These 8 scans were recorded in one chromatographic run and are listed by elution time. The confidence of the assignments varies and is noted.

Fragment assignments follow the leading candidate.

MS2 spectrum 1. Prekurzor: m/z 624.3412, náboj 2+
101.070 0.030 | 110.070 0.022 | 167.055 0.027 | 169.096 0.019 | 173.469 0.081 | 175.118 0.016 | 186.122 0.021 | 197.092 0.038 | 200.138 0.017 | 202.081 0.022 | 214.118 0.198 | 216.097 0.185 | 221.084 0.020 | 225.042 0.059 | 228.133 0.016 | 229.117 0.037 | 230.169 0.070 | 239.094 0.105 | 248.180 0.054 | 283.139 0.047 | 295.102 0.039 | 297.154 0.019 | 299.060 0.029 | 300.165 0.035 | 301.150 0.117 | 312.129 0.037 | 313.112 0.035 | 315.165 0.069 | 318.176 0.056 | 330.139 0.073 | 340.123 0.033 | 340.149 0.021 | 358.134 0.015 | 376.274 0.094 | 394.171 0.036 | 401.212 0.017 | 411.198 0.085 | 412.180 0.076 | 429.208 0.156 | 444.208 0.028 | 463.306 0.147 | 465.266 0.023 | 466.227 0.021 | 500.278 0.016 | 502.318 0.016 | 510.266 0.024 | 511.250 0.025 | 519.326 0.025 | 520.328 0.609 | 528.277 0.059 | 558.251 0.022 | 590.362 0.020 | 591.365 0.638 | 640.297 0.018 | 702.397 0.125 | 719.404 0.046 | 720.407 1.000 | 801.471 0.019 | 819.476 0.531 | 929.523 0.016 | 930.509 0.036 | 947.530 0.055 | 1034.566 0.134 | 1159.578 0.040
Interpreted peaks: 376.274 -> y1; 463.306 -> y2; 520.328 -> y3; 591.365 -> y4; 720.407 -> y5; 819.476 -> y6; 947.530 -> y7; 1034.566 -> y8; 214.118 -> b2; 301.150 -> b3; 429.208 -> b4; 528.277 -> b5; 502.318 -> y3-H2O; 702.397 -> y5-H2O; 801.471 -> y6-H2O; 929.523 -> y7-H2O; 930.509 -> y7-NH3; 465.266 -> y7-H2O²⁺; 197.092 -> b2-NH3; 283.139 -> b3-H2O; 411.198 -> b4-H2O; 412.180 -> b4-NH3; 510.266 -> b5-H2O; 511.250 -> b5-NH3; 640.297 -> b6-NH3; 186.122 -> a2; 401.212 -> a4; 500.278 -> a5; 200.138 -> int QV-CO; 202.081 -> int NS; 216.097 -> int SQ; 228.133 -> int QV; 229.117 -> int VE; 297.154 -> int SQV-H2O; 312.129 -> int NSQ-H2O; 315.165 -> int SQV; 330.139 -> int NSQ; 444.208 -> int SQVE; 101.070 -> immonium Q; 230.169 -> intact tag
Top hit: VNSQVEAGSK(+229.16) 0.99

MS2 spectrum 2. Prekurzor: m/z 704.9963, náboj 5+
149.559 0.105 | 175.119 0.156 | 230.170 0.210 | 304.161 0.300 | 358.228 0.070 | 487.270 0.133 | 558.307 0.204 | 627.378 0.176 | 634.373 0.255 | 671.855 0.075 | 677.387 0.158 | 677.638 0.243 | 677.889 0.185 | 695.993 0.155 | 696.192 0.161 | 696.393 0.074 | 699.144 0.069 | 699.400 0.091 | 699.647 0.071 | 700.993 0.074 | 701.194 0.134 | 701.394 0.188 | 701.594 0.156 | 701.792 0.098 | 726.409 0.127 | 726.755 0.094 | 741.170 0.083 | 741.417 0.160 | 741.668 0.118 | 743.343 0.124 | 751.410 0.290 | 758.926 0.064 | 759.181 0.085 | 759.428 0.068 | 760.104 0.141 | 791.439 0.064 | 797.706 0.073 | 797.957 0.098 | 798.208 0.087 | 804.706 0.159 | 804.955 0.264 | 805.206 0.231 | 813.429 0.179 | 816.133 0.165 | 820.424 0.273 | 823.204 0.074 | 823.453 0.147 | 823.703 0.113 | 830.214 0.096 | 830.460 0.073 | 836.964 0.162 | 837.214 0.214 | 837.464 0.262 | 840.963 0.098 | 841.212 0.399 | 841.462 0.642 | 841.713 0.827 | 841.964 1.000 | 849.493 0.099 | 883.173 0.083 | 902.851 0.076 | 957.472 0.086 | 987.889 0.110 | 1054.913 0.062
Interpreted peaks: 175.119 -> y1; 304.161 -> y2; 671.855 -> y12²⁺; 820.424 -> y15²⁺; 751.410 -> y19³⁺; 902.851 -> y21³⁺; 987.889 -> y24³⁺; 358.228 -> b1; 487.270 -> b2; 558.307 -> b3; 813.429 -> b6; 634.373 -> b8²⁺; 627.378 -> b12³⁺; 760.104 -> b16³⁺; 816.133 -> b18³⁺; 743.343 -> y6-NH3; 957.472 -> y8-NH3; 700.993 -> parent-H2O⁵⁺; 701.194 -> parent-NH3⁵⁺; 230.170 -> intact tag; 701.394 -> parent-NH3⁵⁺ 13C; 701.594 -> parent-NH3⁵⁺ 13C2; 701.792 -> parent-NH3⁵⁺ 13C3
Top hit: (+229.16)-QEAPASPK(+229.16)PASK(+229.16)PAETPAVTLGNREER picked at isotope +2 0.90

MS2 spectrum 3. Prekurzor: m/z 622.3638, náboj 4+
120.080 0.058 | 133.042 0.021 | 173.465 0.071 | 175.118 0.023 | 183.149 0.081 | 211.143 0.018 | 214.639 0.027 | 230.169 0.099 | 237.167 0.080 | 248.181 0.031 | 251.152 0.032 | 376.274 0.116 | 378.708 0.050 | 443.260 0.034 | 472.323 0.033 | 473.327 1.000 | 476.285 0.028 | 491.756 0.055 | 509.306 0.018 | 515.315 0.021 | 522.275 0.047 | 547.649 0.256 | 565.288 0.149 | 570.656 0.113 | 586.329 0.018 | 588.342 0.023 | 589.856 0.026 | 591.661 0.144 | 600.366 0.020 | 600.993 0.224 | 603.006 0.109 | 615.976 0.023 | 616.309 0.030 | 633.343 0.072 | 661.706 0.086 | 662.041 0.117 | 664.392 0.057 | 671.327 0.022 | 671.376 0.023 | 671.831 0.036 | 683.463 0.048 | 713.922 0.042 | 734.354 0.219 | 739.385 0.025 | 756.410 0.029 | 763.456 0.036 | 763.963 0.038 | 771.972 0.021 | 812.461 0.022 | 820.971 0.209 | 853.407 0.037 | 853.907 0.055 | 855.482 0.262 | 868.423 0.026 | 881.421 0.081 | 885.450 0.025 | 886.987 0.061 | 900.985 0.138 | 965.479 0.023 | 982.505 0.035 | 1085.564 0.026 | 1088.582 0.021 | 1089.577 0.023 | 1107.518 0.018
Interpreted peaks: 376.274 -> y1; 473.327 -> y2; 237.167 -> y2²⁺; 683.463 -> y4; 251.152 -> b2²⁺; 664.392 -> b8²⁺; 443.260 -> b8³⁺; 713.922 -> b9²⁺; 476.285 -> b9³⁺; 763.456 -> b10²⁺; 509.306 -> b10³⁺; 820.971 -> b11²⁺; 547.649 -> b11³⁺; 900.985 -> b12²⁺; 600.993 -> b12³⁺; 633.343 -> b13³⁺; 812.461 -> b11-NH3²⁺; 183.149 -> int PI-CO; 211.143 -> int PI; 133.042 -> immonium C(cam); 230.169 -> intact tag; 763.963 -> b10²⁺ 13C
Top hit: (+229.16)-RDSPGK(+229.16)VEVVDC(+57.02)PIPK(+229.16) picked at isotope +3 0.99

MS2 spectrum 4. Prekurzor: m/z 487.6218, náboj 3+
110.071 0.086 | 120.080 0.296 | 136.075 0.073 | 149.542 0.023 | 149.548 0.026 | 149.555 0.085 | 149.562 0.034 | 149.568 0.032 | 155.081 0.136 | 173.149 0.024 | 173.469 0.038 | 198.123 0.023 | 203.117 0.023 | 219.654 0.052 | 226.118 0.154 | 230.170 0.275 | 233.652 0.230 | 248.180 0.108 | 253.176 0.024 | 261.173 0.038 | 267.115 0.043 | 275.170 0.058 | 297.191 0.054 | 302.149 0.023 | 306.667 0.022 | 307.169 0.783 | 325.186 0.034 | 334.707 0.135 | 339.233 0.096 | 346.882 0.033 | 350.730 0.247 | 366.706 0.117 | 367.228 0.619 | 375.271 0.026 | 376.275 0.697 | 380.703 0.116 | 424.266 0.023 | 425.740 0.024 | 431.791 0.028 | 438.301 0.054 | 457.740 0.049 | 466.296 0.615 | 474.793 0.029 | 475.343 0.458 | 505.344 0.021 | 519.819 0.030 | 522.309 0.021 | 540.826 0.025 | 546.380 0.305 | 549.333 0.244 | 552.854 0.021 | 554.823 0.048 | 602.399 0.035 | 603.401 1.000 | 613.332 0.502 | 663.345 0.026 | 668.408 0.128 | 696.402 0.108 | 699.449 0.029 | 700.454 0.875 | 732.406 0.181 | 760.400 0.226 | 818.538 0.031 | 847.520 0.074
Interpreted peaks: 376.275 -> y1; 475.343 -> y2; 546.380 -> y3; 603.401 -> y4; 700.454 -> y5; 350.730 -> y5²⁺; 847.520 -> y6; 424.266 -> y6²⁺; 367.228 -> b1; 466.296 -> b2; 233.652 -> b2²⁺; 613.332 -> b3; 307.169 -> b3²⁺; 760.400 -> b4; 380.703 -> b4²⁺; 457.740 -> b6²⁺; 549.333 -> b3-CH4SO; 696.402 -> b4-CH4SO; 339.233 -> a1; 438.301 -> a2; 732.406 -> a4; 155.081 -> int PG; 226.118 -> int PGA; 302.149 -> int FPG; 325.186 -> int PGAV; 110.071 -> immonium H; 120.080 -> immonium F; 230.170 -> intact tag
Top hit: (+229.16)-HVM(+15.99)FPGAVK(+229.16) picked at isotope +1 0.99

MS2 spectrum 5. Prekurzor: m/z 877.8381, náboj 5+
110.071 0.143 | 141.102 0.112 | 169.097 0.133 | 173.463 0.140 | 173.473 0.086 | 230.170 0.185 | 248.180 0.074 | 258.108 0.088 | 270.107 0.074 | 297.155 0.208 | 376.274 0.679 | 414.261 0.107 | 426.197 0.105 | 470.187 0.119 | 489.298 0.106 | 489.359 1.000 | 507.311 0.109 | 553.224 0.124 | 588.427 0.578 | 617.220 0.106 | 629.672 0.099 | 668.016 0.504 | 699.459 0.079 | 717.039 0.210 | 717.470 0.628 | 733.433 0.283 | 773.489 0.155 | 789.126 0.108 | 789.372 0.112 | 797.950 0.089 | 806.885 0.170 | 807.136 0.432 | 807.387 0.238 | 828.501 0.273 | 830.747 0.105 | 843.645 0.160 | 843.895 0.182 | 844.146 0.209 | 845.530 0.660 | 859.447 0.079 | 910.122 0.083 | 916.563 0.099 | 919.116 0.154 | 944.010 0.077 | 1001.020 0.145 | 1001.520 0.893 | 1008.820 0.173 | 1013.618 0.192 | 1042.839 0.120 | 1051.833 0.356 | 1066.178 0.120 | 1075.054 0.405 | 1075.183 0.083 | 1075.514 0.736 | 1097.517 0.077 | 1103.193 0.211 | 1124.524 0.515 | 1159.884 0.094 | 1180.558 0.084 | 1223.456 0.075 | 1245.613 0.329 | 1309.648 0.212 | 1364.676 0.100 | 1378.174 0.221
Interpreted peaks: 376.274 -> y1; 489.359 -> y2; 588.427 -> y3; 717.470 -> y4; 845.530 -> y5; 916.563 -> y6; 1013.618 -> y7; 507.311 -> y7²⁺; 773.489 -> b3; 733.433 -> b7²⁺; 797.950 -> b8²⁺; 944.010 -> b10²⁺; 629.672 -> b10³⁺; 1001.520 -> b11²⁺; 668.016 -> b11³⁺; 1075.054 -> b12²⁺; 717.039 -> b12³⁺; 1245.613 -> b15²⁺; 830.747 -> b15³⁺; 1309.648 -> b16²⁺; 1378.174 -> b17²⁺; 919.116 -> b17³⁺; 1008.820 -> b20³⁺; 1051.833 -> b21³⁺; 1075.514 -> b22³⁺; 1124.524 -> b23³⁺; 1180.558 -> b25³⁺; 699.459 -> y4-H2O; 828.501 -> y5-NH3; 414.261 -> y5-H2O²⁺; 141.102 -> int PA-CO; 169.097 -> int PA; 258.108 -> int QE; 270.107 -> int PGD; 297.155 -> int PAQ; 426.197 -> int PAQE; 470.187 -> int PEDQ; 617.220 -> int PGDEAM(+15.99); 110.071 -> immonium H; 230.170 -> intact tag
Top hit: (+229.16)-K(+229.16)ADK(+229.16)YGDEYEDFPEDQHPGDEAM(+15.99)PAQEVLK(+229.16) picked at isotope +1 0.95

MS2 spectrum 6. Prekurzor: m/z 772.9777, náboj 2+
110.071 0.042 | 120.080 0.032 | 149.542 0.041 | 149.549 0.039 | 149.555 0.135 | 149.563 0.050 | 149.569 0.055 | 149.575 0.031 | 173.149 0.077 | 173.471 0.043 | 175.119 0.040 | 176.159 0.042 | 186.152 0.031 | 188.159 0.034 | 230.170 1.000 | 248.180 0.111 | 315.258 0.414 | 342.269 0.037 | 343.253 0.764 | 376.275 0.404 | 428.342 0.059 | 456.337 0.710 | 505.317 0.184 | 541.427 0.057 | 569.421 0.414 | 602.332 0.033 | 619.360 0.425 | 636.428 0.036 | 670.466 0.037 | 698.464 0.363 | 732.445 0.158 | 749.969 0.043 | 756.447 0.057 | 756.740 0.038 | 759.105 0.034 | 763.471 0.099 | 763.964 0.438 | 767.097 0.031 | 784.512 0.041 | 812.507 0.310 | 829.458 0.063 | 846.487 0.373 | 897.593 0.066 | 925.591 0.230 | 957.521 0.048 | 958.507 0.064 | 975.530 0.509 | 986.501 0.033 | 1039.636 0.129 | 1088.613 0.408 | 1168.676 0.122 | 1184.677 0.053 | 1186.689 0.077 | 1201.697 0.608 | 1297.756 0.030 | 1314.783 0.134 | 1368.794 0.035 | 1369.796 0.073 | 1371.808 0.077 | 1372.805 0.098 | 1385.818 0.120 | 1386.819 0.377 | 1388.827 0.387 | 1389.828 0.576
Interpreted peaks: 376.275 -> y1; 505.317 -> y2; 619.360 -> y3; 732.445 -> y4; 846.487 -> y5; 975.530 -> y6; 1088.613 -> y7; 1201.697 -> y8; 343.253 -> b1; 456.337 -> b2; 569.421 -> b3; 698.464 -> b4; 812.507 -> b5; 925.591 -> b6; 1039.636 -> b7; 1168.676 -> b8; 602.332 -> y3-NH3; 829.458 -> y5-NH3; 957.521 -> y6-H2O; 958.507 -> y6-NH3; 1184.677 -> y8-NH3; 315.258 -> a1; 428.342 -> a2; 541.427 -> a3; 670.466 -> a4; 784.512 -> a5; 897.593 -> a6; 763.471 -> parent-H2O²⁺; 763.964 -> parent-NH3²⁺; 230.170 -> intact tag
Top hit: (+229.16)-ILIENINEK(+229.16) picked at isotope +1 0.99

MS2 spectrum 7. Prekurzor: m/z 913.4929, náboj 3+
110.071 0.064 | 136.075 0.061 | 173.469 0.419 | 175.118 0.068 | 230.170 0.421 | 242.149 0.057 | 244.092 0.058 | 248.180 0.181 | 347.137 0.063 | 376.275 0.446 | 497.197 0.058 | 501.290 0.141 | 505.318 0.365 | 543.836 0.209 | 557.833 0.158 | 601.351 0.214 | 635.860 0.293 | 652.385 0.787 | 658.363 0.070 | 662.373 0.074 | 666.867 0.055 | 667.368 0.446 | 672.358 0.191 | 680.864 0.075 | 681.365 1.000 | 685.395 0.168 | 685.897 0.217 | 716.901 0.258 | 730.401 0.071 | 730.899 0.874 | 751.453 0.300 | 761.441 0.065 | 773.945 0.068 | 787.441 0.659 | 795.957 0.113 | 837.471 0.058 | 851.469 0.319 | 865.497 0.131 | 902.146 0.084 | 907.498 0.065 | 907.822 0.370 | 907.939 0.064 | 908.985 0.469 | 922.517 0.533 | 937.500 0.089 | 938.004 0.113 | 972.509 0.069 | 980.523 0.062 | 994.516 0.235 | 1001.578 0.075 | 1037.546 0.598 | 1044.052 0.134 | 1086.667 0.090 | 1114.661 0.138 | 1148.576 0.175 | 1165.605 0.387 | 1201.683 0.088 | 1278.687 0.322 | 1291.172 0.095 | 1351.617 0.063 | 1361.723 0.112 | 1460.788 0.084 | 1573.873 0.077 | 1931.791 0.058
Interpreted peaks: 376.275 -> y1; 505.318 -> y2; 652.385 -> y3; 751.453 -> y4; 865.497 -> y5; 922.517 -> y6; 1037.546 -> y7; 1165.605 -> y8; 1278.687 -> y9; 1001.578 -> b6; 501.290 -> b6²⁺; 1114.661 -> b7; 557.833 -> b7²⁺; 1201.683 -> b8; 601.351 -> b8²⁺; 1361.723 -> b9; 681.365 -> b9²⁺; 1460.788 -> b10; 730.899 -> b10²⁺; 1573.873 -> b11; 787.441 -> b11²⁺; 851.469 -> b12²⁺; 908.985 -> b13²⁺; 937.500 -> b14²⁺; 994.516 -> b15²⁺; 1044.052 -> b16²⁺; 1148.576 -> y8-NH3; 680.864 -> y10-NH3²⁺; 672.358 -> b9-H2O²⁺; 1086.667 -> a7; 907.498 -> parent-H2O³⁺; 907.822 -> parent-NH3³⁺; 242.149 -> int LQ; 244.092 -> int E(+57.02)G; 347.137 -> int SC(+57.02)V; 230.170 -> intact tag; 938.004 -> b14²⁺ 13C
Top hit: (+229.16)-K(+229.16)E(+57.02)GGGGISC(+57.02)VLQDGNVFEK(+229.16) 0.70; something else 0.30

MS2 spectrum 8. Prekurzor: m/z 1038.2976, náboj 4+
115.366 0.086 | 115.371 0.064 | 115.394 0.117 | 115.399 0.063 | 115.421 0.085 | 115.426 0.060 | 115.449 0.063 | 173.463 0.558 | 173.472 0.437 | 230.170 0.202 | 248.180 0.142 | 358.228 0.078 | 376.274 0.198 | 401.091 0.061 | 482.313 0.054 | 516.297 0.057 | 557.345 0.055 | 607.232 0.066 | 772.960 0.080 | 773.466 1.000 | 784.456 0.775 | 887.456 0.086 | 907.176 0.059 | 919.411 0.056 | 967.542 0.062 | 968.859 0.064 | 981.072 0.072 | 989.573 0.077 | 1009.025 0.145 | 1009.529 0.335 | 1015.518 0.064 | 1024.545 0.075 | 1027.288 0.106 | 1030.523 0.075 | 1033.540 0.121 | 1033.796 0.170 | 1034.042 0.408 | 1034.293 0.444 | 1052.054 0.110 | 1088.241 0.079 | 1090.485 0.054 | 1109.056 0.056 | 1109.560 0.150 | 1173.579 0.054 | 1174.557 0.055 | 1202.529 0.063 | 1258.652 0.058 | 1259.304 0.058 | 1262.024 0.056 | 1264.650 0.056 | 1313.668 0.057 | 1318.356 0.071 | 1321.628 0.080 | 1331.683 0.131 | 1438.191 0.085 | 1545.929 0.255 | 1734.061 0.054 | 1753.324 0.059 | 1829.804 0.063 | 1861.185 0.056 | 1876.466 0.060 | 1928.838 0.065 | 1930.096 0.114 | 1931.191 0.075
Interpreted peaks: 376.274 -> y1; 482.313 -> y4²⁺; 1024.545 -> y14²⁺; 968.859 -> y20³⁺; 1088.241 -> y24³⁺; 1264.650 -> y29³⁺; 358.228 -> b1; 516.297 -> b3; 887.456 -> b6; 1015.518 -> b8; 1109.056 -> b17²⁺; 1173.579 -> b18²⁺; 1033.540 -> parent-H2O⁴⁺; 1033.796 -> parent-NH3⁴⁺; 230.170 -> intact tag; 1034.042 -> parent-NH3⁴⁺ 13C; 1034.293 -> parent-NH3⁴⁺ 13C2; 1109.560 -> b17²⁺ 13C
Top hit: (+229.16)-QASQGWGATEGEAELK(+229.16)DEQAAEEIAQTEK(+229.16)K(+229.16) picked at isotope +1 0.90

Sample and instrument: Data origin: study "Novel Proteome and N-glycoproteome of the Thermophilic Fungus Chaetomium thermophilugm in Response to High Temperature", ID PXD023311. This sample is of Thermochaetoides thermophila origin. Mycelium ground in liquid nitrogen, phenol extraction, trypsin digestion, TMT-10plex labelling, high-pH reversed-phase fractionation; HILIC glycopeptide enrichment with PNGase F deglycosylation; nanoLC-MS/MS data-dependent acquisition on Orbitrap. Recorded for this sample: strain: CGMCC 3.17990; material: mycelium; medium: CCM medium; time: 3 days growth; temperature: 30, 50 and 55 °C mixed in one TMT set; fraction: 4. The protein sample was treated with trypsin for digestion. The spectra come from Q Exactive Plus, and fragmentation was by HCD.